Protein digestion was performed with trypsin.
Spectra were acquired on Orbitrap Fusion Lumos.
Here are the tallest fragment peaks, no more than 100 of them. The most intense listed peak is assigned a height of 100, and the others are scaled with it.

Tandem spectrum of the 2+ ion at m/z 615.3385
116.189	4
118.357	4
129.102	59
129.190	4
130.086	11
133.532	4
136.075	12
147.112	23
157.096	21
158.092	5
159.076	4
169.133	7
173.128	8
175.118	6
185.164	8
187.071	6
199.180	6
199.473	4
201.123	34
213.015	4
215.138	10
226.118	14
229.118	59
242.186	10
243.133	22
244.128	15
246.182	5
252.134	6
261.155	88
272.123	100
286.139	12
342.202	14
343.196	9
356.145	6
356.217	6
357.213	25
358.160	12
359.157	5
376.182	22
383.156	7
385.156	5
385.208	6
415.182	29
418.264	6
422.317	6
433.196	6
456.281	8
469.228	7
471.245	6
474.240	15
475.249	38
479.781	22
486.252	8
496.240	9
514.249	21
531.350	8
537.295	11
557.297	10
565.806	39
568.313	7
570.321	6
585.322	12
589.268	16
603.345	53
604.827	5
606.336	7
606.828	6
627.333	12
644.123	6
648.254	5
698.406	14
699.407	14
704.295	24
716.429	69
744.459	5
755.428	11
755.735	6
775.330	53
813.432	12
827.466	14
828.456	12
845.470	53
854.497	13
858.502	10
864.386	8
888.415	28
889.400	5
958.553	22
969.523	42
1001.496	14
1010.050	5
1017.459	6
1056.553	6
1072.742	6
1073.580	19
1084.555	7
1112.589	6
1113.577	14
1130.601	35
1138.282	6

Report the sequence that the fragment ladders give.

With a charge of 2+, the precursor at m/z 615.3385 amounts to 1228.662 Da as a neutral molecule.

The y series goes from the C-terminus, and its starting value is water plus a proton (19.018):
y1 147.112: +128.094 = K
y2 261.155: +114.043 = N
y3 376.182: +115.027 = D
y4 475.249: +99.067 = V
y5 603.345: +128.096 = K
y6 716.429: +113.084 = L/I
y7 845.470: +129.041 = E
y8 958.553: +113.083 = L/I
y9 1073.580: +115.027 = D
y10 1130.601: +57.021 = G
Beyond the last y ion, up to the whole peptide (MH+): 99.07 = V

In the b series, reading runs from the N-terminus and begins at a proton (1.007):
b(n) 157.096: +156.089 = a gap that fits R, or G + V (order open)
b(n) 272.123: +115.027 = D
b(n) 385.208: +113.085 = L/I
b(n) 514.249: +129.041 = E
b(n) 627.333: +113.084 = L/I
b(n) 755.428: +128.095 = K
b(n) 854.497: +99.069 = V
b(n) 969.523: +115.026 = D
Whole peptide (MH+, less water) minus the last b ion: 242.14 = a gap that fits E + L/I, or K + N (order open)

The sequence assigned to this spectrum is VGDLEIKVDNK, and its computed mass is 1228.666 Da. The steps do not tell L from I, so the letters chosen there are not shown by the ladders.

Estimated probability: 99%
Peak labels:
a2 129.102
y1-NH3 130.086
y1 147.112
b2 157.096
int. DL-CO 201.123
int. LE-CO 215.138
int. DL 229.118
int. IK 242.186
int. LE 243.133
a3 244.128
y2 261.155
b3 272.123
int. GDL 286.139
int. KVD 343.196
int. LEI 356.217
a4 357.213
int. DLE 358.160
y3-NH3 359.157
y3 376.182
b4 385.208
int. GDLE 415.182
int. IKVD 456.281
int. DLEI 471.245
y4 475.249
y8 2+ 479.781
a5 486.252
b5-H2O 496.240
b5 514.249
y9 2+ 537.295
y10-NH3 2+ 557.297
y10 2+ 565.806
y5 603.345
precursor-H2O 2+ 606.336
precursor-NH3 2+ 606.828
b6 627.333
y6-NH3 699.407
y6 716.429
b7 755.428
y7-H2O 827.466
y7 845.470
b8 854.497
y8 958.553
b9 969.523
y9-NH3 1056.553
y9 1073.580
y10-H2O 1112.589
y10-NH3 1113.577
y10 1130.601